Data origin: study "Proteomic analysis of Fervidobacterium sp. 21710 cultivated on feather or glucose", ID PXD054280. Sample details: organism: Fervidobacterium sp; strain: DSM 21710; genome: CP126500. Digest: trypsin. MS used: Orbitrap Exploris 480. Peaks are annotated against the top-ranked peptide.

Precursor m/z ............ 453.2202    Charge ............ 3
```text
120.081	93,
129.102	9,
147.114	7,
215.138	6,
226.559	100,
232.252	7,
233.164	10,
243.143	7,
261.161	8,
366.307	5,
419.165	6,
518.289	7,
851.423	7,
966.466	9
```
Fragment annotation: y1 +K at 147.114 | y4 +NKE at 518.289 | y7 +DFA at 851.423 | y8 +D at 966.466 | b2 +FL at 261.161 | y1-H2O at 129.102 | a2 at 233.164 | F immonium at 120.081
Interpretation: FLMDDFANKEK - very high, 99%
Formula: C61H92N14O19S; Calculated mass: 1356.6384 Da; Mass error: +0.3 ppm; Explained intensity: 53%; Backbone bonds with an ion: 5 of 10; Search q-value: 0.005; Source protein: Purine-binding chemotaxis protein CheW (ENT78_01425, A0A7V4NDK7); Position in protein: 61-71; Order not fixed by the main ion series: F1-L2, D5-A7, N8-E10